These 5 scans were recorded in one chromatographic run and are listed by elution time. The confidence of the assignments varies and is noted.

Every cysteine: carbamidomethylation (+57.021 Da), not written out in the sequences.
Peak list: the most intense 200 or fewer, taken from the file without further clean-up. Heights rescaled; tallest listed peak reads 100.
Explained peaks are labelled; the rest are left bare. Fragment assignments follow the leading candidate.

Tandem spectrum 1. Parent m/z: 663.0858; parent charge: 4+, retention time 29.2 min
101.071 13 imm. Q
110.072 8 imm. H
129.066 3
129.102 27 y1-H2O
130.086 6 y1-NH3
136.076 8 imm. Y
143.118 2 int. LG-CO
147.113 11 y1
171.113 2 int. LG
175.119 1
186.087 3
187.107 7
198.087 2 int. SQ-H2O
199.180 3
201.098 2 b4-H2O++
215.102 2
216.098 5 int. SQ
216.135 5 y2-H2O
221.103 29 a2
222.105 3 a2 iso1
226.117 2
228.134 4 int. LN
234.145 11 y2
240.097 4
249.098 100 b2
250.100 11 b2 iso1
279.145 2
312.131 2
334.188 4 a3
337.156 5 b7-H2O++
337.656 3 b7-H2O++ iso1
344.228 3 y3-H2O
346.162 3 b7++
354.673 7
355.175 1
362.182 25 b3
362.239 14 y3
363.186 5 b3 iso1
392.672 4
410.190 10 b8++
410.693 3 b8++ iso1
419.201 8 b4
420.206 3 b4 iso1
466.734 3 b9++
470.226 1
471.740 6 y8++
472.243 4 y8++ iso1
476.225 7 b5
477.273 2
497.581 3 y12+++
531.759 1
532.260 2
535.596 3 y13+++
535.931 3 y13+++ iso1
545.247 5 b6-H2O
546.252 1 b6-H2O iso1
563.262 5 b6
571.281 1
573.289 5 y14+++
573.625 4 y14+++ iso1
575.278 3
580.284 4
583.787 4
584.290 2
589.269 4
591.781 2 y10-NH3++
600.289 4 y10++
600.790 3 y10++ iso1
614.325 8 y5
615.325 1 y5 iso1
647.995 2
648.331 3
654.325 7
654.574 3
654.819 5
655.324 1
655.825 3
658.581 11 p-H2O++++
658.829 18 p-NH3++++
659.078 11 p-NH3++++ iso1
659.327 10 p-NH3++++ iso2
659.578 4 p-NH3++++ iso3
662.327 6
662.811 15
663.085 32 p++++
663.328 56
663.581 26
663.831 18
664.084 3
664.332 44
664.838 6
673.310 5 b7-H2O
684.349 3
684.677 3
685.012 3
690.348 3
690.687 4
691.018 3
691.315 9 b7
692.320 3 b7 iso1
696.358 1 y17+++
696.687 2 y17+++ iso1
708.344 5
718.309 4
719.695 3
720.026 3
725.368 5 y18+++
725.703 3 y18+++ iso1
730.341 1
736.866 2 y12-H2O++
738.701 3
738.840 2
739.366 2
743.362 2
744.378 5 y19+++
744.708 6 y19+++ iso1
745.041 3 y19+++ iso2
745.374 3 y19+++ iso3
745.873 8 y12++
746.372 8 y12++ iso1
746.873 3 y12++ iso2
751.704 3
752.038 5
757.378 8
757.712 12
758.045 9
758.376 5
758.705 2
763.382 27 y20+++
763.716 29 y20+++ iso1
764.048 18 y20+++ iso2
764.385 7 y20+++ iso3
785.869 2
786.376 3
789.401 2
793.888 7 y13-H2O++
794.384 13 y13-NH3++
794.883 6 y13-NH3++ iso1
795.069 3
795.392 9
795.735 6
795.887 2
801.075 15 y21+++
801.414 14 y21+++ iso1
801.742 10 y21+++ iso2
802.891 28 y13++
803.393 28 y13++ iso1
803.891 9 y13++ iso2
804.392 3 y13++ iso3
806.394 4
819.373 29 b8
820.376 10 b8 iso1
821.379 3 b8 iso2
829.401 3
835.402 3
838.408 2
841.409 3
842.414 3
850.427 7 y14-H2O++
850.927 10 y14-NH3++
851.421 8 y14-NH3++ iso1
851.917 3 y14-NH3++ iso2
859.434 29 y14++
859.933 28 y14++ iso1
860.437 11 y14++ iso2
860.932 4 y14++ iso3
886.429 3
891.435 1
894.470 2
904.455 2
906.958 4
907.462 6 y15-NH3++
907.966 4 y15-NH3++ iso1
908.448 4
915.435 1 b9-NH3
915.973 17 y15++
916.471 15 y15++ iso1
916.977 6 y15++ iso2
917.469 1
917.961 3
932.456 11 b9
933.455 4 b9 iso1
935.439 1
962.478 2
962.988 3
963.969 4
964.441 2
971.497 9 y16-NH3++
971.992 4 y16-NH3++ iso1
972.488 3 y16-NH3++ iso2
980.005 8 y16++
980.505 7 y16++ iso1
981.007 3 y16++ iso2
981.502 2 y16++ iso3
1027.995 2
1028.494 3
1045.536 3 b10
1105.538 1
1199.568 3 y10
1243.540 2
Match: (pyro)-QHLGGSQQLLNYKQEGRDHDKSK [0.99]
Formula: C112H177N37O38; Theoretical neutral mass: 2648.3055 Da; Precursor error: +3.2 ppm; Explained intensity: 70%; Taxon: Homo sapiens

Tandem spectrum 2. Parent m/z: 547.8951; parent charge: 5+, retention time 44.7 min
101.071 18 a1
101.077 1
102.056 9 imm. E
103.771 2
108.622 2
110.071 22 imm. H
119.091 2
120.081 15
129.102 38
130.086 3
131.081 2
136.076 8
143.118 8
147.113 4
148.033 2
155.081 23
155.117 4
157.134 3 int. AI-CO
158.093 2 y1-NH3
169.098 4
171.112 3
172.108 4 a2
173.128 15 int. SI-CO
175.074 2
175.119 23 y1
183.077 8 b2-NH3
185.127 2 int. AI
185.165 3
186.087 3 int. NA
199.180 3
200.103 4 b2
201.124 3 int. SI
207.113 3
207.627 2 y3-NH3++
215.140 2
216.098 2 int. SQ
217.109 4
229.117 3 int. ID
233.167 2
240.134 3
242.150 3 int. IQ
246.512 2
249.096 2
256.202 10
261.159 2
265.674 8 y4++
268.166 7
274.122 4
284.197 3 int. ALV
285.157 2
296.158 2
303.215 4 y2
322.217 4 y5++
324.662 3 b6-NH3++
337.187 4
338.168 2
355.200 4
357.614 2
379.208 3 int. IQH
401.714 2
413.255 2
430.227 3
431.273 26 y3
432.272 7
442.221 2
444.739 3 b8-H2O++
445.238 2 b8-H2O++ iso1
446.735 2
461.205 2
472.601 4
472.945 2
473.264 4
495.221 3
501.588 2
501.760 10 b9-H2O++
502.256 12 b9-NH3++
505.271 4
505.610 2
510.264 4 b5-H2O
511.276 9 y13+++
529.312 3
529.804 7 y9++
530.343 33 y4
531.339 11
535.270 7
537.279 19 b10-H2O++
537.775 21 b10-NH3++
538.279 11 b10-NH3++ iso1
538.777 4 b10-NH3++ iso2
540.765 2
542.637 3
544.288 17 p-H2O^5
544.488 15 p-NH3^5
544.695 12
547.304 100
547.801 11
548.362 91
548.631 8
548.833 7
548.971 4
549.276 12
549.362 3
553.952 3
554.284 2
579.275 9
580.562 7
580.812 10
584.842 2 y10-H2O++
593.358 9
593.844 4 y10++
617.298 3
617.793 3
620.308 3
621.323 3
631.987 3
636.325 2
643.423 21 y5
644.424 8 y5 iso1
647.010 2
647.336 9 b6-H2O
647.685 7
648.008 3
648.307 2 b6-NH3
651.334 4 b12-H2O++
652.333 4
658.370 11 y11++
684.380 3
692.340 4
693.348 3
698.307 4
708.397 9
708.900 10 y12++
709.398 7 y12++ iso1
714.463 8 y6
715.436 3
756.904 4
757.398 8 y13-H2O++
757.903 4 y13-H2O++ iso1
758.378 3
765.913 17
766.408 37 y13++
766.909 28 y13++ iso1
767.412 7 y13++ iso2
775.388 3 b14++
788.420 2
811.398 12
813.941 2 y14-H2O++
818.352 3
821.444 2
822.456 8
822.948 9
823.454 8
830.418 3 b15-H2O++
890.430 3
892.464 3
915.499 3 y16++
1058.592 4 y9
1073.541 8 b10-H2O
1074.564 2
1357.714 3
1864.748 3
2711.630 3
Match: QASIQHIQNAIDTEKSQQ(deam)ALVQKR [0.50]; alternatively QASIQHIQNAIDTEKSQ(deam)QALVQKR [0.45]
Taxon: Homo sapiens

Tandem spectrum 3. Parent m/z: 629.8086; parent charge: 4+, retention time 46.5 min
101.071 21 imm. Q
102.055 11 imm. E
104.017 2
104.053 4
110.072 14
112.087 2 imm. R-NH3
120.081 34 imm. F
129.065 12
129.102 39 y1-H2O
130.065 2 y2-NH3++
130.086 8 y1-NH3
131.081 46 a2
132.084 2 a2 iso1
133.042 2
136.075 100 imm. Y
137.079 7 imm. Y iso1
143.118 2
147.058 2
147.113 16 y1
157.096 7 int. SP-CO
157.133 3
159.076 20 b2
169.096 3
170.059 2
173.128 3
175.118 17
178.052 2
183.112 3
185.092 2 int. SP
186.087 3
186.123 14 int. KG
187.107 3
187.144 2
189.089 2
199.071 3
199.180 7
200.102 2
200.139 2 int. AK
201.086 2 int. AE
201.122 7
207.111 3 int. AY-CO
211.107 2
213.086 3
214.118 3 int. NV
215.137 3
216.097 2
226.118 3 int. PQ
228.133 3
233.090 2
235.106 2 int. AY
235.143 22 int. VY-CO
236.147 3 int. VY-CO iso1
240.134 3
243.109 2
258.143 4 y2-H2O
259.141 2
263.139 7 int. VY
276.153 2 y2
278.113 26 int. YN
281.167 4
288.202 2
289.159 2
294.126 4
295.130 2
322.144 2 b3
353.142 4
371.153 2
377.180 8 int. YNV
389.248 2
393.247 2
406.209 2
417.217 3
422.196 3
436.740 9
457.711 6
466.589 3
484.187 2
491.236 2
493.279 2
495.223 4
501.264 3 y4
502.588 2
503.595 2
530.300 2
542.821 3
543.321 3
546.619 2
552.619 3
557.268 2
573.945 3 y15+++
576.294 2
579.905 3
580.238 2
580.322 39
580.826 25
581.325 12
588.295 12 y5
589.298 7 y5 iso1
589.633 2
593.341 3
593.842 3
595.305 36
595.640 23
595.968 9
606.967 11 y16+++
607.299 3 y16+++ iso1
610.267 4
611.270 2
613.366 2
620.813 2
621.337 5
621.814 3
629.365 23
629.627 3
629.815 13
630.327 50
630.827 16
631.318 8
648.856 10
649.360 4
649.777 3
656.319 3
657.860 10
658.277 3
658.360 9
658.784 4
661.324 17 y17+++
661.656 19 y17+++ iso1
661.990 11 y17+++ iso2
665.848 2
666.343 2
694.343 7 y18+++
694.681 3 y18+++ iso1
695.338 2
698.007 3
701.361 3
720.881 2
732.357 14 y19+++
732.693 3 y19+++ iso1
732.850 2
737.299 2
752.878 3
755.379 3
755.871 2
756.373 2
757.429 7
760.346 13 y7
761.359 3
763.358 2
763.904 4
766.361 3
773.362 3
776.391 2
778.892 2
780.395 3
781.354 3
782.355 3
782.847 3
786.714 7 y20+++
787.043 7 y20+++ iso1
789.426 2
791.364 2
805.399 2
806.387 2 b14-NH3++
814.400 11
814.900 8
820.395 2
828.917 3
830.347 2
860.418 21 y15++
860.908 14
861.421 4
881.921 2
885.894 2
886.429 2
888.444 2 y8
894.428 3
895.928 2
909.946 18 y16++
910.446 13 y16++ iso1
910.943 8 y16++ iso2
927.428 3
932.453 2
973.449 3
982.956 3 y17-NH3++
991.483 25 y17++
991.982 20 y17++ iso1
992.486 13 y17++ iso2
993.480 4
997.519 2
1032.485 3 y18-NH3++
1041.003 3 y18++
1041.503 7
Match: SAYNVYVAERFQEAKGDSPQEK [0.99]
Formula: C110H166N30O38; Theoretical neutral mass: 2515.1979 Da; Precursor error: +2.9 ppm; Explained intensity: 50%; Taxon: Homo sapiens

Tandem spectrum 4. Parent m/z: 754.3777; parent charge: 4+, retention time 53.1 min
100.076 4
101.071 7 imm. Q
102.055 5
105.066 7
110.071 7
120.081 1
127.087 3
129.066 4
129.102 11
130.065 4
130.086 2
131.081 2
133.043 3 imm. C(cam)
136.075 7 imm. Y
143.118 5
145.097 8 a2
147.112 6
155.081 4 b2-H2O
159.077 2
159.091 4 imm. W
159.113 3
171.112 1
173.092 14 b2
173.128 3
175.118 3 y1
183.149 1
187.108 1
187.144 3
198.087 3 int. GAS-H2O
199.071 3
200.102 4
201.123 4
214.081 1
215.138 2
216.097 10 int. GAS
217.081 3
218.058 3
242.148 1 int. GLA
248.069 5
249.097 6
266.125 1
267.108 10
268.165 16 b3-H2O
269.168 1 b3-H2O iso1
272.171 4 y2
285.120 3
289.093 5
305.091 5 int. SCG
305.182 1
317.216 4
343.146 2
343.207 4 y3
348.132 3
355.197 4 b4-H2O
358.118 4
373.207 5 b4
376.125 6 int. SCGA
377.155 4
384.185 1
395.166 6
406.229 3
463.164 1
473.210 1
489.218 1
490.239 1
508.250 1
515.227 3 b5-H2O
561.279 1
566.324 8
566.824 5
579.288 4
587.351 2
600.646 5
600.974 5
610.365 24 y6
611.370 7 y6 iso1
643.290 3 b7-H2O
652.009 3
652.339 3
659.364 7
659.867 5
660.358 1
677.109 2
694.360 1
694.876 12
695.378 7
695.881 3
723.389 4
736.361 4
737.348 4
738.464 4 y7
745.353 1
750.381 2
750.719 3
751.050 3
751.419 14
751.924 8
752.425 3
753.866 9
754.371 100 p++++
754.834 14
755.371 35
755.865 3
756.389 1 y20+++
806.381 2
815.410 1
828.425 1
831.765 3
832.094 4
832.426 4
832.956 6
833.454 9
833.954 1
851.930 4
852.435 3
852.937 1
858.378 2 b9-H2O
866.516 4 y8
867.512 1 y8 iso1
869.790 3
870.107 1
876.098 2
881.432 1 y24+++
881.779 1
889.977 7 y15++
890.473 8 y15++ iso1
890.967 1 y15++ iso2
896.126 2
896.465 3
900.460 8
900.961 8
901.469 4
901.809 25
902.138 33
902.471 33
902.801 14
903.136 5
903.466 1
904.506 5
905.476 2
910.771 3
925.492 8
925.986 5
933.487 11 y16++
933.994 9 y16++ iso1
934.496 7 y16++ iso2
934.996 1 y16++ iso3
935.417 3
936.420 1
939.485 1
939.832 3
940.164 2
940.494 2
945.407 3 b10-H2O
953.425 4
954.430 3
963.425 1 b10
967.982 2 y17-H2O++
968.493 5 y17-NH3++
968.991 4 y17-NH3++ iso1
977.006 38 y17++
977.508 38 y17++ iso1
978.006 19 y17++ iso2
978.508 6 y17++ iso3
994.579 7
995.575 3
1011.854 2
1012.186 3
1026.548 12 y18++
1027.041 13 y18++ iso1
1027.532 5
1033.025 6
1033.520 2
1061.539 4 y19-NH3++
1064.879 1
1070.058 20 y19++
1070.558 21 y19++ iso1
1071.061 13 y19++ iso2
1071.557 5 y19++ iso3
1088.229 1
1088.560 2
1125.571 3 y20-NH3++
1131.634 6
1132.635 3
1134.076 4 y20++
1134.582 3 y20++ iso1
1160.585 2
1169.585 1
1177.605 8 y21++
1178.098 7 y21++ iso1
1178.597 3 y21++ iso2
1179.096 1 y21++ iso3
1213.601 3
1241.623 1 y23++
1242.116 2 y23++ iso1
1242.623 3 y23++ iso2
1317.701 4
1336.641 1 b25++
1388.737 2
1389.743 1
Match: ATLSCGASQSVSSSYLAWYQ(deam)QKPGLAPR [0.45]; alternatively ATLSCGASQSVSSSYLAWYQQKPGLAPR picked at isotope +1 [0.40]
Taxon: Homo sapiens

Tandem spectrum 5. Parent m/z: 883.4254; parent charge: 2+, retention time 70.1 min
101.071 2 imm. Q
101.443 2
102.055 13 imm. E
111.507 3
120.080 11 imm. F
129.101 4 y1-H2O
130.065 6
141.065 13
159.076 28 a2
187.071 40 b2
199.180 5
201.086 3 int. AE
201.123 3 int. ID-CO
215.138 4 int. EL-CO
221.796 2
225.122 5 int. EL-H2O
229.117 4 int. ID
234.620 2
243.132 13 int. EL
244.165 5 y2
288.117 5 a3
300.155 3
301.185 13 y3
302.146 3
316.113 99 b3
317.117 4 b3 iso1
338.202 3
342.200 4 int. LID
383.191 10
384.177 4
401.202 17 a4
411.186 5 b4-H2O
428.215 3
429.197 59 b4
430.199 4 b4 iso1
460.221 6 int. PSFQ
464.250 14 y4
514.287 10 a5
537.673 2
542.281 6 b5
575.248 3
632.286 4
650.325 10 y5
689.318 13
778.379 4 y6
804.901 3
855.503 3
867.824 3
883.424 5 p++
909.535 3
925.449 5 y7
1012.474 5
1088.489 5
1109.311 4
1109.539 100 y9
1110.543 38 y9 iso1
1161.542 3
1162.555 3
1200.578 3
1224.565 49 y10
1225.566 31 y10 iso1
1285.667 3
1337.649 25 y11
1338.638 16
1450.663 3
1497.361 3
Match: N(deam)AELIDPSFQWYGPK [0.99]
Formula: C83H116N18O25; Theoretical neutral mass: 1764.8359 Da; Precursor error: +0.2 ppm; Explained intensity: 82%; Taxon: Homo sapiens

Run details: The sample originates from Homo sapiens. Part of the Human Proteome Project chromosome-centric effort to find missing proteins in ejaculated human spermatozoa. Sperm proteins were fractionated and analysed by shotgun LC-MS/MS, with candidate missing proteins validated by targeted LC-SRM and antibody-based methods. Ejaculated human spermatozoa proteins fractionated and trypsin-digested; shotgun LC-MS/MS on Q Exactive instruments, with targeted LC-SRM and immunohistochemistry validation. Sample conditions: material: ejaculated spermatozoa. The digest was prepared with trypsin. Fragmentation used: HCD.